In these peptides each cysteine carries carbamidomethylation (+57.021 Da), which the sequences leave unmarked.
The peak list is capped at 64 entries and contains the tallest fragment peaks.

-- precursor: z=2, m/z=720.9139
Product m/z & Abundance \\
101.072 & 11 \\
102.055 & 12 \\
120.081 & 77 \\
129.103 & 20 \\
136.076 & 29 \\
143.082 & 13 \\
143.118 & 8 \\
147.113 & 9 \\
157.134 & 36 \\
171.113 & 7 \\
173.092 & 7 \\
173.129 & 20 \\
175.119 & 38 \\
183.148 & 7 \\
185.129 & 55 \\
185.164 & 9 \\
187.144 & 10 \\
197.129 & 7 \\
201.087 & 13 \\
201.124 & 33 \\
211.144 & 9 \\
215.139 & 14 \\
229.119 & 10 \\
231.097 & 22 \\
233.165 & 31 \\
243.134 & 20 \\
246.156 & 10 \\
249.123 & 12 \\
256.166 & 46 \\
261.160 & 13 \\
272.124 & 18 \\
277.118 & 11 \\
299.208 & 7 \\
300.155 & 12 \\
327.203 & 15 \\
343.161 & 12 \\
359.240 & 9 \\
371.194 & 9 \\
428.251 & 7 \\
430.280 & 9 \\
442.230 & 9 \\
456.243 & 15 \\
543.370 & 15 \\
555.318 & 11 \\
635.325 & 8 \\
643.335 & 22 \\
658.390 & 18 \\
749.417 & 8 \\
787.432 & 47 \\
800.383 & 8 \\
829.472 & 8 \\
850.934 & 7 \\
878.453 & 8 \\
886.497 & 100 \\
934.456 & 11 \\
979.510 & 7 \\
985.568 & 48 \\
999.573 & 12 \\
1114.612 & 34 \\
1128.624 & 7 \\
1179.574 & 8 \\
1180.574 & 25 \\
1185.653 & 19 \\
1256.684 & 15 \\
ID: ALAAEVVEDLALAR (confidence 90%)
PTMs: none; Theoretical neutral mass: 1439.7984 Da; Mass error: +10.3 ppm; Share of listed intensity explained: 56%; Bond coverage: 11 of 13; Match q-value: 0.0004
Fragment annotation: 175.119: y1 +R | 246.156: y2 +A | 359.240: y3 +L | 430.280: y4 +A | 658.390: y6 +DL | 787.432: y7 +E | 886.497: y8 +V | 985.568: y9 +V | 1114.612: y10 +E | 1185.653: y11 +A | 1256.684: y12 +A | 185.129: b2 +AL | 256.166: b3 +A | 327.203: b4 +A | 456.243: b5 +E | 555.318: b6 +V | 157.134: a2 | 299.208: a4 | 428.251: a5 | 143.082: int. AA | 173.092: int. AE-CO | 201.087: int. AE | 201.124: int. EV-CO | 229.119: int. EV | 272.124: int. AAE | 300.155: int. AEV | 371.194: int. AAEV | 102.055: immonium E

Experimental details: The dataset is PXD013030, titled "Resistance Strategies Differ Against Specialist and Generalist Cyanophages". Sample conditions: organism: Synechococcus; treatment: cyanophage infection. Enzyme used for proteolysis: trypsin. Fragment spectra were generated by HCD and measured on Q Exactive.